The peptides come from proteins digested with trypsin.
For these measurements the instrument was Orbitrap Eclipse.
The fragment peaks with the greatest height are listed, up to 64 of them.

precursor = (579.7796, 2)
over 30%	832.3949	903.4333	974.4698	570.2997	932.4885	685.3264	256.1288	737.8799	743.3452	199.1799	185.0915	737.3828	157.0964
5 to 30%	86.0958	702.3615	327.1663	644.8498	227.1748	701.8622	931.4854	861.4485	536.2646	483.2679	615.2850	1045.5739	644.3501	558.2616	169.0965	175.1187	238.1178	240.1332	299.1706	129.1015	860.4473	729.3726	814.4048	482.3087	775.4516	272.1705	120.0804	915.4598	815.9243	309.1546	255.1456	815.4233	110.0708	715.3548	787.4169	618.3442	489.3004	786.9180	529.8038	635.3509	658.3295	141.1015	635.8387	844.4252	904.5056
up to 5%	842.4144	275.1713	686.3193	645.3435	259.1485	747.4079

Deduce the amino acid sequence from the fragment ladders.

The neutral mass of the precursor (m/z 579.7796, 2+) is 1157.545 Da.

y series, read from the C-terminus, starting from water plus a proton (19.018):
y1 175.1187: +156.1009 = R
y2 272.1705: +97.0518 = P
y4 483.2679: +211.0974 = possibly N + P (order not shown)
y5 570.2997: +87.0318 = S
y6 685.3264: +115.0267 = D
y7 832.3949: +147.0685 = F
y8 903.4333: +71.0384 = A
y9 974.4698: +71.0365 = A
Delta (MH+ - last y): 184.08 = possibly P + S (order not shown)

From a start of one proton (1.007), the b ions read from the N-terminal end:
b2 185.0915: +184.0842 = possibly P + S (order not shown)
b3 256.1288: +71.0373 = A
b4 327.1663: +71.0375 = A

Reading, N- to C-terminus: [184.0842 Da]AAFDS[211.0974 Da]PR (unresolved stretches are given as masses).

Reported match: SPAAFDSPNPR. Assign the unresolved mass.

SP weighs 184.085, for the gap of 184.0842.
PN weighs 211.096, for the gap of 211.0974.
Total: 1157.547 Da calculated, 1157.545 Da from the precursor.

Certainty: 99%
Identified fragments: 175.1187 -> y1, 272.1705 -> y2, 483.2679 -> y4, 570.2997 -> y5, 685.3264 -> y6, 832.3949 -> y7, 903.4333 -> y8, 974.4698 -> y9, 536.2646 -> y10++, 185.0915 -> b2, 256.1288 -> b3, 327.1663 -> b4, 255.1456 -> y2-NH3, 238.1178 -> b3-H2O, 309.1546 -> b4-H2O, 157.0964 -> a2, 299.1706 -> a4, 141.1015 -> internal PA-CO, 169.0965 -> internal PA, 240.1332 -> internal PAA, 120.0804 -> imm. F
Likely co-fragmented peptide: ILANQETLQK (2+, m/z 579.33): 227.1748 -> b2, 275.1713 -> y2, 489.3004 -> y4, 618.3442 -> y5, 860.4473 -> y7, 931.4854 -> y8